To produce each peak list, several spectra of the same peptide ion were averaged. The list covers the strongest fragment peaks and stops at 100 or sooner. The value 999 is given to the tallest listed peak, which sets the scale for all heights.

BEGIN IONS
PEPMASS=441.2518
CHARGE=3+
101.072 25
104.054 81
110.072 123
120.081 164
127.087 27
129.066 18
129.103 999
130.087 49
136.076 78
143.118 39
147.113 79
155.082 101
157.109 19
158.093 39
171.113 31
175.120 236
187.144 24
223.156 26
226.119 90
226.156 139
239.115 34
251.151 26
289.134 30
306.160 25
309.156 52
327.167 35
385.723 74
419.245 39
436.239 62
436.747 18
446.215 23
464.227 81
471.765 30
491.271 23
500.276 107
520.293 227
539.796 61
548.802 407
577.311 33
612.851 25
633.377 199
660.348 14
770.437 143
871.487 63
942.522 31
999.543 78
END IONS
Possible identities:
#1 PKPGATHITIMR - 99%
PTMs: none | Calculated mass: 1320.7336 Da | Intensity explained: 62% | Bond coverage: 11 of 11 | Order not fixed by the main ion series: none
Peaks accounted for: 101.07 internal GA-CO; 104.05 imm(M); 110.07 imm(H); 127.09 internal PG-CO; 129.07 internal GA; 155.08 internal PG; 157.11 y1-H2O; 158.09 y1-NH3; 175.12 y1; 223.16 internal HI-CO; 226.12 internal PGA; 226.16 b2; 239.12 internal TH; 251.15 internal HI; 289.13 y2-NH3; 306.16 y2; 327.17 internal PGAT; 385.72 y6(2+); 419.25 y3; 464.23 internal PGATH; 471.77 y8(2+); 491.27 y9-H2O(2+); 500.28 y9(2+); 520.29 y4; 539.80 y10-H2O(2+); 548.80 y10(2+); 577.31 internal PGATHI; 612.85 y11(2+); 633.38 y5; 770.44 y6; 871.49 y7; 942.52 y8; 999.54 y9

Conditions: The sample under study is from Escherichia coli. Peptide fragmentation: HCD.